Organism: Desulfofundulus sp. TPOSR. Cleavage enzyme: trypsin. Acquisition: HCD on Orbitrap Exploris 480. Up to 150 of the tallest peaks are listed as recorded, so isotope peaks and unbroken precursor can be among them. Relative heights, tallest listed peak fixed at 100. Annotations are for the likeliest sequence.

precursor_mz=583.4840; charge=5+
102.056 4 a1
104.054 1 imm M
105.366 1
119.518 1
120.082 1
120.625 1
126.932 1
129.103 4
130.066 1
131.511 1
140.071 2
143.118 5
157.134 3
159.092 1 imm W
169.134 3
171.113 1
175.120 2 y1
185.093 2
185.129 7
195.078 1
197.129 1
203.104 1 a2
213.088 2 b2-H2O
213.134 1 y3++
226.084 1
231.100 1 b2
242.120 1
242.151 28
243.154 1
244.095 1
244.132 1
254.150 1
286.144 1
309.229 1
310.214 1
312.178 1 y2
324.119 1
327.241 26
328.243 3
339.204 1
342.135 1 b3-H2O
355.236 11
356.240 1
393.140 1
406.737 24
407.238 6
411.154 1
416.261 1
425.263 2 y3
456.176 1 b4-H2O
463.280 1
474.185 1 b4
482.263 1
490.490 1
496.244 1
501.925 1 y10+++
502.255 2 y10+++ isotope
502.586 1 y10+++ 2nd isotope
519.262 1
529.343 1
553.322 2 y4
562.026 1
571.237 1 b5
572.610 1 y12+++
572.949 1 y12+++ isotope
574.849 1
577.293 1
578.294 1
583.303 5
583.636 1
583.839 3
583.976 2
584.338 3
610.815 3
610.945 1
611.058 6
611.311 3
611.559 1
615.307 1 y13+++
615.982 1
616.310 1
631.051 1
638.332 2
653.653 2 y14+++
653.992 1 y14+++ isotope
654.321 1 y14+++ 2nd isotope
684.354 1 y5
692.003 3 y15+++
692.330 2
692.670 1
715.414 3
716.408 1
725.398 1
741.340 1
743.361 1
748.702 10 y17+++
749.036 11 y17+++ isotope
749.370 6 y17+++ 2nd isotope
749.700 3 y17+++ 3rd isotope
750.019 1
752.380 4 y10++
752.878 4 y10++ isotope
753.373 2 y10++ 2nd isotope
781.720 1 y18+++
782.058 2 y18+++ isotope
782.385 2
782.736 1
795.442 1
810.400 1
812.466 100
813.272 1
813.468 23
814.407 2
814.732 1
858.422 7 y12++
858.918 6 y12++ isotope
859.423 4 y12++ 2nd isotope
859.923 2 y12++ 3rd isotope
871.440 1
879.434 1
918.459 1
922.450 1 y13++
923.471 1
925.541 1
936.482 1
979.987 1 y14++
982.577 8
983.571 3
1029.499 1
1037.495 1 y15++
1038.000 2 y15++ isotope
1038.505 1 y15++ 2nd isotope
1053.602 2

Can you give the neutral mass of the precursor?
Subtract 1.00728 from the m/z and multiply the result by 5: 2912.384 Da.

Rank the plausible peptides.
ETENPVGIDDKPDQRYWWMQLHR
Conf.: 0.99
Other candidates: none close
Probably mixed in: LAGLPGEILQR [z=2] - 185.129 b2 | 242.151 b3 | 355.236 b4 | 416.261 y3 | 715.414 y6 | 812.466 y7 | 982.577 y9 | 1053.602 y10